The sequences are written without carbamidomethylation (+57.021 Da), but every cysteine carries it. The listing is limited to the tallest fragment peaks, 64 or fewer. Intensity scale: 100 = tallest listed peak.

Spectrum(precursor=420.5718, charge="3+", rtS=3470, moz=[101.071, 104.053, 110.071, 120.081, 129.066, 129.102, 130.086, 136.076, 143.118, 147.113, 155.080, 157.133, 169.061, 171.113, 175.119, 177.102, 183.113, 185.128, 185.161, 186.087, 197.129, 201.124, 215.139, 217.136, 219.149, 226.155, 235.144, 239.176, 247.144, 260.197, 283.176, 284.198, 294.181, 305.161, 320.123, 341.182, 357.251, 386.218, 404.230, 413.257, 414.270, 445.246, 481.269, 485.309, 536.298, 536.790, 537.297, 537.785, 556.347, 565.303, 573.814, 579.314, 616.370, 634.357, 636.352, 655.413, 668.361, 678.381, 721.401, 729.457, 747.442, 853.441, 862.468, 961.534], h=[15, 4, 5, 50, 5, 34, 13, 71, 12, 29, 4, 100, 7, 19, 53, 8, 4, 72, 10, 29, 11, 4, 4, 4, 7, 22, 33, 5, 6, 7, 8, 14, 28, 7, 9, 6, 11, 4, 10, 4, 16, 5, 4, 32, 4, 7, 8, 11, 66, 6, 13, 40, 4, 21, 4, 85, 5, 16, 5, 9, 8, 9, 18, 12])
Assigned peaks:
- y1, 147.113
- y2, 294.181
- y4, 537.297
- y5, 634.357
- y6, 747.442
- y7, 862.468
- y8, 961.534
- y8^2+, 481.269
- y10^2+, 573.814
- b2, 171.113
- y1-H2O, 129.102
- y1-NH3, 130.086
- y9-H2O^2+, 536.298
- y9-NH3^2+, 536.790
- y10-NH3^2+, 565.303
- a2, 143.118
- int(PKD), 341.182
- imm Q, 101.071
- imm F, 120.081
Proposed peptide: LGQVDLPKDFK (0.99)
Elemental formula: C58H94N14O17 | Calculated mass: 1258.6921 Da | Error: +1.1 ppm | Share of listed intensity explained: 26% | Bond coverage: 9 of 10 | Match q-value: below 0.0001 | Source protein: Type II toxin-antitoxin system HipA family toxin (DWX27_23595, A0A3E4KWY9) | Protein's organism: Bacteroides intestinalis | Precursor neutral mass: 1258.694 Da | Order not shown by the fragments: K8-D9
Further peaks fit a co-eluting peptide: ALVAAGPKL, charge 2, m/z 420.27; its peaks: b2 185.128, y2 260.197, b3 284.198, y3 357.251, y4 414.270, y5 485.309, y6 556.347, y7 655.413

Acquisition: For digestion, trypsin was used. Instrument and fragmentation method: Orbitrap Exploris 480, HCD.